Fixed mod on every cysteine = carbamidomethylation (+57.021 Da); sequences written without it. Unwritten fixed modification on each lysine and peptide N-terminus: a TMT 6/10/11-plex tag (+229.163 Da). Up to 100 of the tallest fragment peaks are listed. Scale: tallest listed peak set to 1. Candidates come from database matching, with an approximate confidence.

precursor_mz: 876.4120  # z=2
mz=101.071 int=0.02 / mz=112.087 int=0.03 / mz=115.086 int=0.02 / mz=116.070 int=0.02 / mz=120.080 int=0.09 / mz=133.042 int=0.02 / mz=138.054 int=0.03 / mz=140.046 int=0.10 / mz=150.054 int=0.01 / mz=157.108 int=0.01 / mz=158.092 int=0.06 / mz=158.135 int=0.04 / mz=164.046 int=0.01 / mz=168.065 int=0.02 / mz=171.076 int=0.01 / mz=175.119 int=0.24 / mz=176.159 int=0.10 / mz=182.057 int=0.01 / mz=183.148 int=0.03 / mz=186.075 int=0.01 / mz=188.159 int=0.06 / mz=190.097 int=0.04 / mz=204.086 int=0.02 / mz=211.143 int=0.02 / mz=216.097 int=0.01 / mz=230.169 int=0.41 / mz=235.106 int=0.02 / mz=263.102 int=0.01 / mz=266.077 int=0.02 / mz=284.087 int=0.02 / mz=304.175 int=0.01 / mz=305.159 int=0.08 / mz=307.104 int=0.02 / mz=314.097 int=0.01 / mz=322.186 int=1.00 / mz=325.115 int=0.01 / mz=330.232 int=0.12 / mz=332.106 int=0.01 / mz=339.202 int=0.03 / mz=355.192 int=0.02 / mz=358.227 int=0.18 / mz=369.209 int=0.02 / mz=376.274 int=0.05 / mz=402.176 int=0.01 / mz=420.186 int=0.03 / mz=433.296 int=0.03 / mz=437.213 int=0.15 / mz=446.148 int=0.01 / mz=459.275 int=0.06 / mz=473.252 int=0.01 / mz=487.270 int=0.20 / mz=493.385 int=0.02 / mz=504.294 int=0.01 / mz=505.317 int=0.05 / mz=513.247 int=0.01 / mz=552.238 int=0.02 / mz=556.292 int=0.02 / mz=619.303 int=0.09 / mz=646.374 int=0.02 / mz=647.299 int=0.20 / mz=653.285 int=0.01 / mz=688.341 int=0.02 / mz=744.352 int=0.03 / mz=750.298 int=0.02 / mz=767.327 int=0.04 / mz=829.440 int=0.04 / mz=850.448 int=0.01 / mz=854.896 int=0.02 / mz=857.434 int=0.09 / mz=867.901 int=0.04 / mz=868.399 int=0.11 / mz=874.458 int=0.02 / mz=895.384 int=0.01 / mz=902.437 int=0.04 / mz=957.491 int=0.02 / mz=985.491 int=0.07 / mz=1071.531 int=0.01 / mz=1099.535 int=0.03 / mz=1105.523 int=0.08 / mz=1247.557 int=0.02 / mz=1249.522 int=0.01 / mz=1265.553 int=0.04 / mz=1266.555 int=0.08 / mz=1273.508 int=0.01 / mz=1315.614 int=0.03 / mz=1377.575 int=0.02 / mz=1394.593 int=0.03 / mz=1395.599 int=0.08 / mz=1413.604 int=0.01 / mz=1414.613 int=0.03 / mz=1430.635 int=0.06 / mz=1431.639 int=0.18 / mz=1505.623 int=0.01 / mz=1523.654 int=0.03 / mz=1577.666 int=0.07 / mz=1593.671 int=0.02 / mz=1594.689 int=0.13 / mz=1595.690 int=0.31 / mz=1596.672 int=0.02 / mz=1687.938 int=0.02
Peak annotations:
- 322.186: y2
- 230.169: whole tag
- 175.119: y1
- 487.270: b2
- 647.299: b3
- 358.227: b1
- 437.213: y3
- 330.232: a1
- 120.080: immonium F
- 619.303: a3
- 857.434: b5
- 305.159: y2-17
- 1105.523: y9
- 985.491: b6
- 1430.635: b10
- 459.275: a2
- 158.092: y1-17
- 867.901: p-17^2+
- 829.440: a5
- 1265.553: y10
- 767.327: y6
- 1315.614: b9
- 1394.593: y11
- 744.352: b4
- 339.202: internal PLQ
- 112.087: immonium R-17
- 420.186: y3-17
- 1099.535: b7
- 183.148: internal PL-28
- 235.106: internal DF-28
- 101.071: immonium Q
- 1377.575: y11-17
- 750.298: y6-17
- 133.042: immonium C(cam)
- 552.238: y4
- 211.143: internal PL
- 1413.604: b10-17
- 157.108: y1-18
- 446.148: internal NTDD
- 332.106: internal TDD
- 653.285: y5
- 304.175: y2-18
- 263.102: internal DF
- 216.097: internal NT
- 895.384: y7
- 314.097: internal TDD-18
Sequence: QECPLQNTDDFR
ID confidence: 99%
Alternatives: nothing close
PTMs: only the fixed ones
Monoisotopic mass: 1750.8147 Da
Share of listed intensity explained: 64%
Backbone bonds with an ion: 11 of 11
Protein: Uncharacterized protein (NEMVEDRAFT_v1g224395, A7TA59)
Protein positions: 103-114
Precursor neutral mass: 1750.809 Da

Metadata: Taxon: Nematostella vectensis. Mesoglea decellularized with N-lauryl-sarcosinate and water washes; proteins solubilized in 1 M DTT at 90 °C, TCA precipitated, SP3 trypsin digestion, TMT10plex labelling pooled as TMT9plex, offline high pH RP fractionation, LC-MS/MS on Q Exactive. Sample conditions: material: decellularized mesoglea (extracellular matrix). Digested with trypsin. Acquired on Q Exactive.